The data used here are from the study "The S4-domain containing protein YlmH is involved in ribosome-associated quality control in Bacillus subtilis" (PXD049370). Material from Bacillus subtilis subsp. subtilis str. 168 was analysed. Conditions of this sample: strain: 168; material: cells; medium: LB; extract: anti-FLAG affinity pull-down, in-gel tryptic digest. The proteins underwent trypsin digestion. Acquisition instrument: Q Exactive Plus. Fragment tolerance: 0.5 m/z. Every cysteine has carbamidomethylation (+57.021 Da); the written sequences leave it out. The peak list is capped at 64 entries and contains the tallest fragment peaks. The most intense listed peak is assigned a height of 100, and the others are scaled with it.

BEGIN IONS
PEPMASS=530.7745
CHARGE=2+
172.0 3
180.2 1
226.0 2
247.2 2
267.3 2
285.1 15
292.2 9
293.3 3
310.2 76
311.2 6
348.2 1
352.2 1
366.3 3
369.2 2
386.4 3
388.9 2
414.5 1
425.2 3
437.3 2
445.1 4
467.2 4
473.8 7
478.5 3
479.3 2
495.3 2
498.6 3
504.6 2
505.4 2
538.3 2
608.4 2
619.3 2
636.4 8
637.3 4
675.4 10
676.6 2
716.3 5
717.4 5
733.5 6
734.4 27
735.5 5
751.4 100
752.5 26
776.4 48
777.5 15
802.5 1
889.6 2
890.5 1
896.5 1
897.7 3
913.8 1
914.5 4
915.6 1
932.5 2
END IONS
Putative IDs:
  NGITHIDYK - almost certain, 99%
Modified residues: none
Calculated mass: 1059.5349 Da
Share of listed intensity explained: 81%
Backbone bonds with an ion: 7 of 8
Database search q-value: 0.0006
Protein: Small ribosomal subunit protein bS18 (rpsR, P21475)
Residues: 21-29
Termini: one end was not made by the enzyme
Peak labels: y2+ +YK at 310.2, y3+ +D at 425.2, y5+ +HI at 675.4, y6+ +T at 776.4, y8++ +GI at 473.8, b2+ +NG at 172.0, b3+ +I at 285.1, b6+ +THI at 636.4, b7+ +D at 751.4, b8+ +Y at 914.5, y2-H2O+ at 292.2, b3-H2O+ at 267.3, b7-NH3+ at 734.4, a5+ at 495.3, b6+ isotope at 637.3, b7-NH3+ isotope at 735.5, b7+ isotope at 752.5, y6+ isotope at 777.5, b8+ isotope at 915.6